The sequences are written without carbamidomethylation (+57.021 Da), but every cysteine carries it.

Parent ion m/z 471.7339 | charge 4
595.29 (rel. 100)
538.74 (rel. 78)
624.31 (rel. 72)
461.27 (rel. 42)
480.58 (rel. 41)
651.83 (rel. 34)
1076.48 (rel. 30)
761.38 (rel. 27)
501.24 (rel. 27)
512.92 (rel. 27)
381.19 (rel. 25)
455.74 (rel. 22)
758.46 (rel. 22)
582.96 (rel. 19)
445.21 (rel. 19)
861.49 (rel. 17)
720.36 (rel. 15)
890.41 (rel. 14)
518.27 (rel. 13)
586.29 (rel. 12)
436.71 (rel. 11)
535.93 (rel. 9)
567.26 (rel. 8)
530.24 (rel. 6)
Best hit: M(+15.99)LSPHILGEEHYNTAR
Confidence in the match: high
Next best: nothing close
Formula: C81H126N24O26S | Monoisotopic mass: 1882.8996 Da | Precursor error: +3.7 ppm | Backbone bonds with an ion: 8 of 15 | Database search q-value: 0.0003 | Measured neutral mass: 1882.906 Da | Residues the ladder does not order: M1-S3, G8-E9, Y12-R16
Labelled peaks:
y5: 624.31
y6: 761.38
y6^2: 381.19
y7: 890.41
y9: 1076.48
y9^2: 538.74
y10^2: 595.29
y11^2: 651.83
y12^2: 720.36
y12^3: 480.58
y13^3: 512.92
b4: 445.21
y7-H2O^2: 436.71
y9-NH3^2: 530.24
y10-H2O^2: 586.29
b5-CH4SO: 518.27

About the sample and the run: The biological source of the sample is Arabidopsis thaliana. Conditions of this sample: strain: Col-0; time: 2.5 weeks growth; medium: soil, 16 hour photoperiod. The enzyme used for digestion was trypsin. Measured on Q Exactive.